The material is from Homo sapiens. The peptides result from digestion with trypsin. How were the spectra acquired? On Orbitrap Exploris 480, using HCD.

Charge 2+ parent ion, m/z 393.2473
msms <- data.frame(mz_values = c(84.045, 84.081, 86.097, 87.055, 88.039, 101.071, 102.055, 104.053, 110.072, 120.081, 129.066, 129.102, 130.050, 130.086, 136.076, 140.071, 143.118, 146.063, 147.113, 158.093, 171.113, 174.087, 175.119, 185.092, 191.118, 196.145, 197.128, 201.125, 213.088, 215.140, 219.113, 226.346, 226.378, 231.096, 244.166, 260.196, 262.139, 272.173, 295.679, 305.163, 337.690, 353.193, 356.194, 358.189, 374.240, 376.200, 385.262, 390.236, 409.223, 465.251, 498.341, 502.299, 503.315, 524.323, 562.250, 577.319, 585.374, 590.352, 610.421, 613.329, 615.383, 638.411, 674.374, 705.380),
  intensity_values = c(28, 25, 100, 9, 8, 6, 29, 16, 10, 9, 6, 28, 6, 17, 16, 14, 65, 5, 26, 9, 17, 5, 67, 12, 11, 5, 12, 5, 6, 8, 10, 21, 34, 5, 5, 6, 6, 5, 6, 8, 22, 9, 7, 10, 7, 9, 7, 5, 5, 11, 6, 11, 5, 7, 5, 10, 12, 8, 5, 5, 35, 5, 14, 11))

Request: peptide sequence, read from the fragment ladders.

The neutral mass of the precursor (m/z 393.2473, 2+) is 784.480 Da.

y series, C-terminal end first, starting from the mass of water plus a proton (19.018):
y1 147.113: +128.095 = K
y2 260.196: +113.083 = L/I
y3 374.240: +114.044 = N
y4 502.299: +128.059 = Q
y5 615.383: +113.084 = L/I
Beyond the last y ion, up to the whole peptide (MH+): 170.10 = a gap that fits A + V, or G + L/I (order open)

That gives [170.10]LQNLK; these steps do not settle the rest. L = Leu or Ile.

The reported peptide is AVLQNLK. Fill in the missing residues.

AV accounts for the 170.10 gap (calc. 170.106).
Total: 784.481 Da calculated, 784.480 Da from the precursor.

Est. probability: 0.98
Interpreted peaks: 84.045 Q-NH3 immonium | 84.081 K-NH3 immonium | 86.097 L/I immonium | 87.055 N immonium | 101.071 Q immonium | 129.102 y1-H2O | 130.086 y1-NH3 | 143.118 a2 | 147.113 y1 | 171.113 b2 | 260.196 y2 | 356.194 internal-LQN | 374.240 y3 | 502.299 y4 | 615.383 y5